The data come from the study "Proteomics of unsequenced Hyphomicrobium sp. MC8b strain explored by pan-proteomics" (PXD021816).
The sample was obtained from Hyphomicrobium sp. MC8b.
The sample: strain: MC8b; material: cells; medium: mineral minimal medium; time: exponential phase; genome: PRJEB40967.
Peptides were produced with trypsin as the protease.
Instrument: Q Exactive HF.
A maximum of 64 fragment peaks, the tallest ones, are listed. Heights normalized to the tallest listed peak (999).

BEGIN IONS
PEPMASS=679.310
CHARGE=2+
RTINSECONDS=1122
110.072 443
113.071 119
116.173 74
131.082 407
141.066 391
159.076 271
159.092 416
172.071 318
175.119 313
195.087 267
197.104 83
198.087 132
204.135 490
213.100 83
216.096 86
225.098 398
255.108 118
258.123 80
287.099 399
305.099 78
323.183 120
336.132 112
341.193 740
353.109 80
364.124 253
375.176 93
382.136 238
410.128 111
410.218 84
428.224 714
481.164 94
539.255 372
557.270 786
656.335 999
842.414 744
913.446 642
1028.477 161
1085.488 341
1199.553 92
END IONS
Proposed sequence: GTNGDAWVESHGK 0.99
Modified residues: none; Calculated monoisotopic mass: 1356.6058 Da; Share of listed intensity explained: 86%; From protein: Chaperone protein DnaK (dnaK, N0BI52)
Assigned peaks: y2 = 204.135 | y3 = 341.193 | y4 = 428.224 | y5 = 557.270 | y6 = 656.335 | y7 = 842.414 | y8 = 913.446 | y9 = 1028.477 | y10 = 1085.488 | y11 = 1199.553 | b2 = 159.076 | y3-H2O = 323.183 | y4-H2O = 410.218 | y5-H2O = 539.255 | b2-H2O = 141.066 | b3-H2O = 255.108 | a2 = 131.082 | int(NG) = 172.071 | int(HG) = 195.087 | int(SH-CO) = 197.104 | int(TN-H2O) = 198.087 | int(TN) = 216.096 | int(SH) = 225.098 | int(AW) = 258.123 | int(NGD) = 287.099 | imm. H = 110.072 | imm. W = 159.092